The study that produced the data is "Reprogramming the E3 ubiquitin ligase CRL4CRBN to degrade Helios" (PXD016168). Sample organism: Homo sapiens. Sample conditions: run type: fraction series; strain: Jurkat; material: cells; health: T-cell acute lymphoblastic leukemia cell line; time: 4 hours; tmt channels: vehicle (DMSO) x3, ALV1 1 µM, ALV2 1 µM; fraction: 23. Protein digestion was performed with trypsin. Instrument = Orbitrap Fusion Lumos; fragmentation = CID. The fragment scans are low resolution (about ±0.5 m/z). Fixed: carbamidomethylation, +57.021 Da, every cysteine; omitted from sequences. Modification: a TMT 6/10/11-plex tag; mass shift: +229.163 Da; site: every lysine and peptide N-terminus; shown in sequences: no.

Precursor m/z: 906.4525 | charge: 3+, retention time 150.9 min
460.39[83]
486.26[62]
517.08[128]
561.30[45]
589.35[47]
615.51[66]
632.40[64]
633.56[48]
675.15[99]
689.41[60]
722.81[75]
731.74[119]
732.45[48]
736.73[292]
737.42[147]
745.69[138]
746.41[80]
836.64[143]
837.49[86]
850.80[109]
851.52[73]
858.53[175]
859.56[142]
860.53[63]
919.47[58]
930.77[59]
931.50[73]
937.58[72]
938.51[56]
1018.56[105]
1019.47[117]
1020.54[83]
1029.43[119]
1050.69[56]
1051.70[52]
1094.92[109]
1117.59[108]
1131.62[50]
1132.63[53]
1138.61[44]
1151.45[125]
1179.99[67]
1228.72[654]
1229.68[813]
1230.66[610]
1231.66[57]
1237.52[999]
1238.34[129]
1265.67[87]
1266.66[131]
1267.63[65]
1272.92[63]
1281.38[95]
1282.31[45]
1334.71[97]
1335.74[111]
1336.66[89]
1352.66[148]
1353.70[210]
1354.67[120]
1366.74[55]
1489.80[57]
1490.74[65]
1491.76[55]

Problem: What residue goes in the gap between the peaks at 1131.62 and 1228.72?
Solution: Gap of 97.10 observed, consistent with residue mass 97.05 for proline (P).

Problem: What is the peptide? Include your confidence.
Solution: MEAAGFTISGASHPICPVMLGDAR - 99%

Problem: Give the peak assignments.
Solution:
- 858.53: y(8)
- 1018.56: y(9)
- 1131.62: y(10)
- 1228.72: y(11)
- 561.30: b(3)
- 632.40: b(4)
- 689.41: b(5)
- 836.64: b(6)
- 937.58: b(7)
- 1050.69: b(8)
- 1265.67: b(11)
- 1352.66: b(12)
- 1489.80: b(13)
- 745.69: b(13)++
- 850.80: b(15)++
- 930.77: b(16)++
- 919.47: b(7)-H2O
- 1334.71: b(12)-H2O
- 736.73: b(13)-H2O++
- 837.49: b(6) M+1
- 1490.74: b(13) M+1

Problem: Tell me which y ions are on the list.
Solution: y8, y9, y10 and y11.

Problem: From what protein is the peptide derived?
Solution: 2-amino-3-ketobutyrate coenzyme A ligase, mitochondrial (GCAT, O75600), residues 334 to 357.